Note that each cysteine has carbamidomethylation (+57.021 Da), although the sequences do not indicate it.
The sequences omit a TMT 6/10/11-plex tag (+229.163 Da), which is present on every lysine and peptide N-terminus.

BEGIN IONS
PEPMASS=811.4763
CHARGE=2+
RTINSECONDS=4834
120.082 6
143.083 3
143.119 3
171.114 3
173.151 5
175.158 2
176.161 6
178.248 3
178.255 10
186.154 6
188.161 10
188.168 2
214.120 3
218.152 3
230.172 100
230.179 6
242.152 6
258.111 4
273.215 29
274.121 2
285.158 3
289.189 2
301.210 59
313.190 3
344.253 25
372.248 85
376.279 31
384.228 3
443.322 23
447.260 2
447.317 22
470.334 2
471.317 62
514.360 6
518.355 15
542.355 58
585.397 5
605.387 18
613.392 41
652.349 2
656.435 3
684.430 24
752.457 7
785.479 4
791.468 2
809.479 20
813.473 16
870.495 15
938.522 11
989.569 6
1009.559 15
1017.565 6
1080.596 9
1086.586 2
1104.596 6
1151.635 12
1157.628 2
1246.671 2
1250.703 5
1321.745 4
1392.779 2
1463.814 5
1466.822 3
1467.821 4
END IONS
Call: AAVAAAEGFSAAK, 99%
Molecular formula: C67[13C]8H122N16[15N]2O21
Error: +8.6 ppm
Intensity explained: 90%
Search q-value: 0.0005
Protein match: Methyl-accepting chemotaxis sensory transducer (Dhaf_0283, B8G0T2)
Residues: 143-155
Organism: Desulfitobacterium hafniense
Neutral mass: 1620.938 Da
Peptide ends: one end was not made by the enzyme
Fragment ions:
- 120.08: imm(F)
- 143.08: int(AA)
- 143.12: int(AV-CO)
- 171.11: int(AV)
- 214.12: int(AAA)
- 230.17: tag ion
- 242.15: int(AVA)
- 258.11: int(AEG)
- 273.22: a1
- 301.21: b1
- 313.19: int(AVAA)
- 344.25: a2
- 372.25: b2
- 376.28: y1
- 443.32: a3
- 447.32: y2
- 471.32: b3
- 514.36: a4
- 518.36: y3
- 542.36: b4
- 585.40: a5
- 605.39: y4
- 613.39: b5
- 656.44: a6
- 684.43: b6
- 752.46: y5
- 785.48: a7
- 791.47: y6-H2O
- 809.48: y6
- 813.47: b7
- 870.50: b8
- 938.52: y7
- 989.57: a9
- 1009.56: y8
- 1017.57: b9
- 1080.60: y9
- 1086.59: b10-H2O
- 1104.60: b10
- 1151.64: y10
- 1157.63: b11-H2O
- 1246.67: b12
- 1250.70: y11
- 1321.75: y12

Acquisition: The analysed material came from Desulfitobacterium hafniense DCB-2. Conditions of this sample: strain: DCB-2; material: cells; extract: OFF-Gel peptide fraction; fraction: 07. Proteolysis: trypsin. The fragmentation method was HCD, and the measurements were made on Orbitrap Fusion Lumos.